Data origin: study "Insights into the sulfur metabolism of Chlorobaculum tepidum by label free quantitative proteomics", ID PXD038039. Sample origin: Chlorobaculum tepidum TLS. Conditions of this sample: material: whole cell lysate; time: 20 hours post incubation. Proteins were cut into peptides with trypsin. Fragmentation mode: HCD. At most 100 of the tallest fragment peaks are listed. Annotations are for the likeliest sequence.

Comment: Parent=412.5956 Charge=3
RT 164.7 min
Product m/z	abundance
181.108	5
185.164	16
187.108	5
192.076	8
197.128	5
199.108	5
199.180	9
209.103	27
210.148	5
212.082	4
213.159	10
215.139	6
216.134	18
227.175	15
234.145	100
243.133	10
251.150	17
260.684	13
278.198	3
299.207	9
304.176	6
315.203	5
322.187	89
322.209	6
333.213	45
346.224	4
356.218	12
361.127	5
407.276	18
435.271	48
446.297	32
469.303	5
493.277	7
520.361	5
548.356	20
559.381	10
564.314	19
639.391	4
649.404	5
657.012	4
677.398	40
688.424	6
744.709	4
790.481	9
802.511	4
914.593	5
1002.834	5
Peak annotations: 234.145 = y2 +SK | 333.213 = y3 +V | 446.297 = y4 +L | 559.381 = y5 +I | 688.424 = y6 +E | 914.593 = y8 +LI | 322.187 = b3 +IAH | 435.271 = b4 +L | 548.356 = b5 +I | 677.398 = b6 +E | 790.481 = b7 +I | 216.134 = y2-H2O | 315.203 = y3-H2O | 215.139 = y4-NH3 2+ | 304.176 = b3-H2O | 407.276 = a4 | 520.361 = a5 | 649.404 = a6 | 181.108 = internal-AH-CO | 185.164 = internal-LV-CO | 187.108 = internal-VS | 199.180 = internal-LI-CO | 209.103 = internal-AH | 213.159 = internal-LV | 227.175 = internal-LI | 243.133 = internal-IE | 251.150 = internal-HL | 356.218 = internal-LIE | 469.303 = internal-LIEI | 493.277 = internal-HLIE
ID: IAHLIEILVSK, probability 0.99
Mods: none; Monoisotopic mass: 1234.7649 Da; Mass error: +0.1 ppm; Source protein: Putative ABC transporter ATP-binding protein CT0391 (CT0391, Q8KFD6); Precursor neutral mass: 1234.765 Da